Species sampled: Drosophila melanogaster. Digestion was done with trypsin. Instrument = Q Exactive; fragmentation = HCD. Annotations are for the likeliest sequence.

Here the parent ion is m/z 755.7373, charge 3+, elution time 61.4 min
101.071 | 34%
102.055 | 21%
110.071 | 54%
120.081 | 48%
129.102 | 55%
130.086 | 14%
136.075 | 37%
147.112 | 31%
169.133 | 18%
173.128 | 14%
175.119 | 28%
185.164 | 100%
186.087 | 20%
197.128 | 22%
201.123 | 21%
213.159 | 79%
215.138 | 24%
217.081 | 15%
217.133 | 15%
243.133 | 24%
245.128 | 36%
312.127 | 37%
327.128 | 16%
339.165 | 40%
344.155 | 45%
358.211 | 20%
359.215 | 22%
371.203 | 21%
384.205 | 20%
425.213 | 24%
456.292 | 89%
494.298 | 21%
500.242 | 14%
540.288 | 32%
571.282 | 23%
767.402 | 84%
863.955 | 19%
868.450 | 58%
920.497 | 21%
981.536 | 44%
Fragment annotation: 147.112 = y1 +K; 371.203 = y3 +SH; 500.242 = y4 +E; 571.282 = y5 +A; 767.402 = y7 +PV; 384.205 = y7 2+; 868.450 = y8 +T; 981.536 = y9 +I; 213.159 = b2 +LV; 129.102 = y1-H2O; 130.086 = y1-NH3; 185.164 = a2; 101.071 = Imm-Q; 102.055 = Imm-E; 110.071 = Imm-H
Candidate peptides:
  LVLESESLGQEVITPVAESHK (good)
Modifications: none; Calculated mass: 2264.1900 Da; Share of listed intensity explained: 48%; Backbone bonds with an ion: 8 of 20; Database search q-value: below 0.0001; Precursor neutral mass: 2264.190 Da; Residues whose order the peaks leave open: L1-V2, L3-V12, P15-V16, S19-H20